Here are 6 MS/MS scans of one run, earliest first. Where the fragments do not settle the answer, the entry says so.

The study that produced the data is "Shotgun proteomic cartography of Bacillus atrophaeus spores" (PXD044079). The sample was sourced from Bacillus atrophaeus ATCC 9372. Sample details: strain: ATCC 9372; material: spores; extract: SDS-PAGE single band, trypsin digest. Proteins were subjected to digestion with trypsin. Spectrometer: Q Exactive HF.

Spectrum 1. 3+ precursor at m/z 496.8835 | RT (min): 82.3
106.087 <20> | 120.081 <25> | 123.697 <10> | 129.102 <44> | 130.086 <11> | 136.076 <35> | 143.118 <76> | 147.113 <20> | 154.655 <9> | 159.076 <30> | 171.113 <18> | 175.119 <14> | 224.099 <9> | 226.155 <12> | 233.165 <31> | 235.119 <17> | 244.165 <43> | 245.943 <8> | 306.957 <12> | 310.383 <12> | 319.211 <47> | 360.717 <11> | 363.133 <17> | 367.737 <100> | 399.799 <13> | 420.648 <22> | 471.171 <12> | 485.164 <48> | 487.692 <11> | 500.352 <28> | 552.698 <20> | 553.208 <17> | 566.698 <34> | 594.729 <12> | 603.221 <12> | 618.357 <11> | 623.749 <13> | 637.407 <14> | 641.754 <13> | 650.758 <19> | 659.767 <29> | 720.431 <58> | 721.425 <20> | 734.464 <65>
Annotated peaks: 147.113 (y1); 244.165 (y2); 487.692 (y8++); 603.221 (y10++); 659.767 (y11++); 171.113 (b2); 129.102 (y1-H2O); 130.086 (y1-NH3); 226.155 (y2-H2O); 650.758 (y11-H2O++); 143.118 (a2); 136.076 (imm(Y))
Candidates, best first: {"GIIAC[Carbamidomethyl]GDDEYLPK with a calcium ion in place of two protons (+37.947 Da); the site is not settled": "40%"}

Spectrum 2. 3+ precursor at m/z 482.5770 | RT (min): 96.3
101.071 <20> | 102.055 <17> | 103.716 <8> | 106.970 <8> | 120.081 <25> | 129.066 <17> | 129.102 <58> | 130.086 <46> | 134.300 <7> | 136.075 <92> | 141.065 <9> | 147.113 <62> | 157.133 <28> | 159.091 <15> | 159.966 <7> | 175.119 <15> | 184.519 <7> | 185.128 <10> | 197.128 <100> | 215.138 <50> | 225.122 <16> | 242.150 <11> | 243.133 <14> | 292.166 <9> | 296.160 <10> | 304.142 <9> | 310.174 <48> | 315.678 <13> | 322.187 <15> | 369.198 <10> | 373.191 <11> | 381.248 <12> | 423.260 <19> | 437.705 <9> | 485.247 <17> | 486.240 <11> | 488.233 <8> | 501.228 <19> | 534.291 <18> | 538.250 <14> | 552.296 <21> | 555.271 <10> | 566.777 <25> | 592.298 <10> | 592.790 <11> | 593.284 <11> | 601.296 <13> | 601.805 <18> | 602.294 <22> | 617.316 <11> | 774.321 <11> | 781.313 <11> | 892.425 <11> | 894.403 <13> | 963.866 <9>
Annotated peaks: 147.113 (y1); 310.174 (y2); 423.260 (y3); 552.296 (y4); 566.777 (y9++); 602.294 (y10++); 243.133 (b2); 894.403 (b8); 129.102 (y1-H2O); 130.086 (y1-NH3); 292.166 (y2-H2O); 534.291 (y4-H2O); 774.321 (y6-H2O); 501.228 (y8-H2O++); 593.284 (y10-H2O++); 225.122 (b2-H2O); 296.160 (b3-H2O); 102.055 (a1); 215.138 (a2); 157.133 (internal LA-CO); 185.128 (internal LA); 242.150 (internal IQ); 101.071 (imm(Q)); 136.075 (imm(Y))
Candidates, best first: {"ELAIQVSEELYK with an aluminium ion in place of three protons (+23.958 Da) (unlocalised)": "90%"}
Protein match: DEAD-box ATP-dependent RNA helicase CshA (cshA, A0ABM5M4I0); Residues: 82-93

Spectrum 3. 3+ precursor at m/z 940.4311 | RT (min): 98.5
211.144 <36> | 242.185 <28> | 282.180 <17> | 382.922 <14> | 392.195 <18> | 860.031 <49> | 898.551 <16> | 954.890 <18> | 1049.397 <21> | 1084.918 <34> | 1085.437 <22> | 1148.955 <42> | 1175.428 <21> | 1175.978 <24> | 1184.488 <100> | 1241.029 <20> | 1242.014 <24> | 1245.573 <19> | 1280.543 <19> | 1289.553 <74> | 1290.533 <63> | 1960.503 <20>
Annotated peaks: 392.195 (y4); 1084.918 (y20++); 1148.955 (y22++); 1184.488 (y23++); 1241.029 (y24++); 1289.553 (y25++); 860.031 (y25+++); 242.185 (b2); 1175.978 (y23-NH3++); 1280.543 (y25-H2O++); 282.180 (b6-NH3++); 211.144 (internal IP)
Candidates, best first: {"KIPIAGAAGDQQSALFGQAC[Carbamidomethyl]FEEGMGK with a calcium ion in place of two protons (+37.947 Da) (unlocalised)": "35%"}

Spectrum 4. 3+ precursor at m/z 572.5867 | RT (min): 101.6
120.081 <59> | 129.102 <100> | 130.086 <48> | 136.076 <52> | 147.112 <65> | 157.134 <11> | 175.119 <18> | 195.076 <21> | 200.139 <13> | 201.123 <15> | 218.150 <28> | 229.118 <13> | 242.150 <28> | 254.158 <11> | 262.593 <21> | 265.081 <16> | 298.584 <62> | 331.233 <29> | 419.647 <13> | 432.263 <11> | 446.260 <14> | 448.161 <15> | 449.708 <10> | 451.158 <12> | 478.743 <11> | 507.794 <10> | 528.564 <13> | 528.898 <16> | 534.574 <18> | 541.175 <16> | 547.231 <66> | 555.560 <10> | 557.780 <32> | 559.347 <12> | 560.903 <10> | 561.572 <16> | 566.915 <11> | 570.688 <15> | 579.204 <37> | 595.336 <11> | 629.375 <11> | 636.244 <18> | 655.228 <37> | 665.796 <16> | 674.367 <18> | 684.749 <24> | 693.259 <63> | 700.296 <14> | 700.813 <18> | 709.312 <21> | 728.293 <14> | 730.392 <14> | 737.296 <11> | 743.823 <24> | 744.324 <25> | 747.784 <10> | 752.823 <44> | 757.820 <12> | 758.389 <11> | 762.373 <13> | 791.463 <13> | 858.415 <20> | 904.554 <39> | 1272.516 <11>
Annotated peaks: 147.112 (y1); 218.150 (y2); 331.233 (y3); 446.260 (y4); 559.347 (y5); 674.367 (y6); 665.796 (y12++); 709.312 (y13++); 752.823 (y14++); 534.574 (y15+++); 129.102 (y1-H2O); 130.086 (y1-NH3); 200.139 (y2-H2O); 201.123 (y2-NH3); 700.296 (y13-H2O++); 743.823 (y14-H2O++); 744.324 (y14-NH3++); 195.076 (b2-NH3); 566.915 (precursor-NH3+++); 120.081 (imm(F))
Candidates, best first: {"NPSSGDIEGFDIDIAK and a calcium ion in place of two protons (+37.947 Da), position not fixed by the fragments": "90%"}
Protein match: Glutamine ABC transporter (Glutamine-binding lipoprotein) (BATR1942_11435, A0ABM5LZH1); Residues: 65-80

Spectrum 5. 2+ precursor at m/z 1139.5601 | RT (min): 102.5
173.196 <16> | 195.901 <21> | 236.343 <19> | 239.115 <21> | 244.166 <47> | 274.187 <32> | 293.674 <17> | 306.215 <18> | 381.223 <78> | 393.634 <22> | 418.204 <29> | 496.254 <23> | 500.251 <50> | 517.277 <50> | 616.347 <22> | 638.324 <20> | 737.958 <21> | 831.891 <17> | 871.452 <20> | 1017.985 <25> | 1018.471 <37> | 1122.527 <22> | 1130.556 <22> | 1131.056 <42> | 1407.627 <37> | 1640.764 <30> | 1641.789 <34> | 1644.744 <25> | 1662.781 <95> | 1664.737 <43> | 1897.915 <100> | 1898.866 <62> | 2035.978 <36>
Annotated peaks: 244.166 (y2); 381.223 (y3); 496.254 (y4); 871.452 (y7); 1662.781 (y16); 831.891 (y16++); 517.277 (b5); 616.347 (b6); 1407.627 (b15); 1897.915 (b19); 1017.985 (b20++); 1644.744 (y16-H2O); 500.251 (b5-NH3); 1130.556 (precursor-H2O++); 1131.056 (precursor-NH3++)
Candidates, best first: {"GVVNFVPGSGAEVGDYLVDHPK, carrying a sodium ion in place of a proton (+21.982 Da) at an undetermined site": "40%"}

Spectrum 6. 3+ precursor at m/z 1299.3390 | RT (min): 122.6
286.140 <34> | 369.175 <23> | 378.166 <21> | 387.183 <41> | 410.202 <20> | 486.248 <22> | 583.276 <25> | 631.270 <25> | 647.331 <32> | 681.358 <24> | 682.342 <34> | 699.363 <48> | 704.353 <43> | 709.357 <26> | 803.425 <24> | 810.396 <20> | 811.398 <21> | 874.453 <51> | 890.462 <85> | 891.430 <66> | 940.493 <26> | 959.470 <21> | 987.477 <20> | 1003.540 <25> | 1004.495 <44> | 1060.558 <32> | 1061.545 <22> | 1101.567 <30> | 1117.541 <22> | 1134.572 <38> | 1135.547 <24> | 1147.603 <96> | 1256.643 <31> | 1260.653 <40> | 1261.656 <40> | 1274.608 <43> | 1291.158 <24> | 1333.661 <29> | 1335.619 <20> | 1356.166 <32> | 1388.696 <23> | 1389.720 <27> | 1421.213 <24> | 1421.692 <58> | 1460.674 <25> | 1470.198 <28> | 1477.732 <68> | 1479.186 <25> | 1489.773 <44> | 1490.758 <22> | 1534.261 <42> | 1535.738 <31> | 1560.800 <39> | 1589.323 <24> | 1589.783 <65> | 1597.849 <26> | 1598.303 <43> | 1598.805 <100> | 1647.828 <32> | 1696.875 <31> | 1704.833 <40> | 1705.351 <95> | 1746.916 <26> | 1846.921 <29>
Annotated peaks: 704.353 (y6); 803.425 (y7); 890.462 (y8); 1003.540 (y9); 1060.558 (y10); 1147.603 (y11); 1260.653 (y12); 1489.773 (y14); 1560.800 (y15); 1846.921 (y18); 1134.572 (y23++); 1291.158 (y26++); 1421.213 (y28++); 1477.732 (y29++); 1534.261 (y30++); 1598.303 (y31++); 1647.828 (y32++); 1704.833 (y33++); 387.183 (b4); 486.248 (b5); 699.363 (b7); 940.493 (b9); 1589.323 (y31-H2O++); 1589.783 (y31-NH3++); 369.175 (b4-H2O); 583.276 (b6-NH3); 681.358 (b7-H2O); 682.342 (b7-NH3); 810.396 (b8-NH3); 959.470 (b19-NH3++); 286.140 (internal GEV); 811.398 (b8-NH3 13C); 1261.656 (y12 13C); 1598.805 (y31++ 13C)
Candidates, best first: {"SLGEVNVQIIMEALEGGGHLTNAATQLSGISVSEALER picked at isotope +2": "90%"}
Theoretical neutral mass: 3892.9840 Da; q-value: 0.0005; Protein match: Cyclic-di-AMP phosphodiesterase (BATR1942_18350, A0ABM5M329); Residues: 607-644